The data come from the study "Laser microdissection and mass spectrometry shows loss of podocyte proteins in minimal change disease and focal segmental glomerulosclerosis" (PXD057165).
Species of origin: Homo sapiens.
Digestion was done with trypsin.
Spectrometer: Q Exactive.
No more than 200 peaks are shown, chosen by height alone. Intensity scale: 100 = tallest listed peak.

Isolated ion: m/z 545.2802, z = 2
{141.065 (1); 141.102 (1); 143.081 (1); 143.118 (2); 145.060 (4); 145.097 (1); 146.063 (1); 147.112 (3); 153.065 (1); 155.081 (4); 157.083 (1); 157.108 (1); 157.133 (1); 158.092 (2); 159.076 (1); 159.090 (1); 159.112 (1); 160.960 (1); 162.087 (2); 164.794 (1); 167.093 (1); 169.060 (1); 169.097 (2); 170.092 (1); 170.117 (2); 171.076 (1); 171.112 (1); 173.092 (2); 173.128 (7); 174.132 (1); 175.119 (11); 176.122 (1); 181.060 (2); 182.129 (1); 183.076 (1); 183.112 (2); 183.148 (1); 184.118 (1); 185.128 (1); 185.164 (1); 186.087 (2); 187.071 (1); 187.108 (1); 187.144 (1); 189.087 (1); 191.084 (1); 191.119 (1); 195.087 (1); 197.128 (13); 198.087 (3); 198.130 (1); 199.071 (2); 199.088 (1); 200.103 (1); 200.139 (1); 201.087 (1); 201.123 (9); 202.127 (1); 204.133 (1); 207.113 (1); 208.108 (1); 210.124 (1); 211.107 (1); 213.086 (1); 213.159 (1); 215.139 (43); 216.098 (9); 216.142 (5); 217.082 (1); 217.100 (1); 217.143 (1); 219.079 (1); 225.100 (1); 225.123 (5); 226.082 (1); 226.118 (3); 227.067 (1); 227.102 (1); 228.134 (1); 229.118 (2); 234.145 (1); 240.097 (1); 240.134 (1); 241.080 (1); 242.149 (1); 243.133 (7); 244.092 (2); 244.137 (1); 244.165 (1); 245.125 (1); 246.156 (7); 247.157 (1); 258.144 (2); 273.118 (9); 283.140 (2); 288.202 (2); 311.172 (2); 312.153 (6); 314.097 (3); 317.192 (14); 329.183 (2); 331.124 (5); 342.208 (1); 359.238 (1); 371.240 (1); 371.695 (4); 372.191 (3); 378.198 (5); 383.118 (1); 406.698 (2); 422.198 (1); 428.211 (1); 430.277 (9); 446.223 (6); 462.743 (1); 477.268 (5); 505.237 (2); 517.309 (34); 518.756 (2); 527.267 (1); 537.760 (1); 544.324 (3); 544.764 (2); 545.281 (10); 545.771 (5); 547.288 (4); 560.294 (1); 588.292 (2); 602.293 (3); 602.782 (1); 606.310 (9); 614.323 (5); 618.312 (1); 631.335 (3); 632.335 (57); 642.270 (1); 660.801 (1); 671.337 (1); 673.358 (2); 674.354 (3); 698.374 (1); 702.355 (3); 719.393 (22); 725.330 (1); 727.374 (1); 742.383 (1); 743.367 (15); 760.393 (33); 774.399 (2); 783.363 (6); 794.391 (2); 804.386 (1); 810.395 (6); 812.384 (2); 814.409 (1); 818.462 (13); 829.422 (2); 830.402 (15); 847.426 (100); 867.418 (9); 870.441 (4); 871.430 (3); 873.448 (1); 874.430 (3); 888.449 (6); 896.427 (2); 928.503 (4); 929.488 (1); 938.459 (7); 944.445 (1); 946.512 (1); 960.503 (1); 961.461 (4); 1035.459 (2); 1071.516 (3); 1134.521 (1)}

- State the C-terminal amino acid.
  That is arginine (R).

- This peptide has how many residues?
  10 residues in total.

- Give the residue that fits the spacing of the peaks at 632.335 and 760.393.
  Between the peaks lies a gap of 128.058, matching glutamine (Q), for which the residue mass is 128.059.

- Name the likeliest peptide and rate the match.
  #1 EISQDSLAAR, 0.99

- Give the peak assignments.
  y1 = 175.119 | y2 = 246.156 | y3 = 317.192 | y4 = 430.277 | y5 = 517.309 | y6 = 632.335 | y7 = 760.393 | y8 = 847.426 | y9 = 960.503 | b2 = 243.133 | y1-18 = 157.108 | y1-17 = 158.092 | y6-18 = 614.323 | y7-18 = 742.383 | y7-17 = 743.367 | y7-18(2+) = 371.695 | y7-17(2+) = 372.191 | y8-18 = 829.422 | y8-17 = 830.402 | b2-18 = 225.123 | b3-18 = 312.153 | b6-18 = 642.270 | a2 = 215.139 | precursor(2+) = 545.281 | int AA = 143.081 | int LA-28 = 157.133 | int IS-28 = 173.128 | int IS-18 = 183.112 | int LA = 185.128 | int SQ-18 = 198.087 | int IS = 201.123 | int SQ = 216.098 | int QD = 244.092 | int ISQ-18 = 311.172 | int ISQ = 329.183 | int SQD = 331.124 | int IS-28 M+1 = 174.132 | y1 M+1 = 176.122 | int IS-18 M+1 = 184.118 | int IS M+1 = 202.127 | a2 M+1 = 216.142 | int SQ M+1 = 217.100 | a2 M+2 = 217.143 | b2 M+1 = 244.137 | y2 M+1 = 247.157

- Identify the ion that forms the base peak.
  m/z 847.426 is due to y8, that is, the last 8 residues (SQDSLAAR), charge 1+.

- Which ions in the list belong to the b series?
  b2.